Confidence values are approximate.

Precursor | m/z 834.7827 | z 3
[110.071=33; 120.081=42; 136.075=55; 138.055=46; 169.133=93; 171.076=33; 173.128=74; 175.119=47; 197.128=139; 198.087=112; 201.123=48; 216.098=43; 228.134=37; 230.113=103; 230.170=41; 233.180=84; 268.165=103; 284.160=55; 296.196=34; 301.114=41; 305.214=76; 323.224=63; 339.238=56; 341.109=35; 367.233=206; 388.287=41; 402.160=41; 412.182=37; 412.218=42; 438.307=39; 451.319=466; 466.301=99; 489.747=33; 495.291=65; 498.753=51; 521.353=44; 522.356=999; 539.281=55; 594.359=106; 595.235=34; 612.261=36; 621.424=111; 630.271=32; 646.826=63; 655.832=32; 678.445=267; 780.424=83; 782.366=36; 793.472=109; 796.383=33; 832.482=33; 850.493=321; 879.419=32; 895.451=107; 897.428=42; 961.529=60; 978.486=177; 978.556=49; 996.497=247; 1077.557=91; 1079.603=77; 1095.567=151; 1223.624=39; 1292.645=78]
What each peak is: 451.32 y1+ +K[+304.2071] | 522.36 y2+ +A | 621.42 y3+ +V | 678.45 y4+ +G | 793.47 y5+ +D | 850.49 y6+ +G | 978.56 y7+ +Q | 1079.60 y8+ +T | 197.13 b2+ +VP | 296.20 b3+ +V | 367.23 b4+ +A | 466.30 b5+ +V | 594.36 b6+ +Q | 780.42 b8+ +GE | 895.45 b9+ +D | 996.50 b10+ +T | 1095.57 b11+ +V | 1223.62 b12+ +Q | 832.48 y6-H2O+ | 961.53 y7-NH3+ | 978.49 b10-H2O+ | 1077.56 b11-H2O+ | 1292.65 b13-H2O+ | 169.13 a2+ | 339.24 a4+ | 438.31 a5+ | 173.13 TV-CO internal | 198.09 QS-H2O internal | 201.12 TV internal | 216.10 QS internal | 228.13 VQ internal | 230.11 TQ internal | 268.17 PVA internal | 301.11 QGD internal | 402.16 TQGD internal | 495.29 PVAVQ internal | 305.21 intact tag
Proposed peptide: VPVAVQGEDTVQSLTQGDGVAK[+304.2071], 99%
Elemental formula: C101[13C]7H181N27[15N]2O38
Calculated monoisotopic mass: 2501.3298 Da
Share of listed intensity explained: 81%
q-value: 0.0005
Source protein: Complement C3 (C3, P01024)
Residues: 387-408
Order not fixed by the main ion series: V1-P2, G7-E8, S13-L14

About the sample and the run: Species sampled: Homo sapiens. The digest was prepared with trypsin. The mass spectrometer used was Orbitrap Exploris 480, with HCD as the fragmentation method.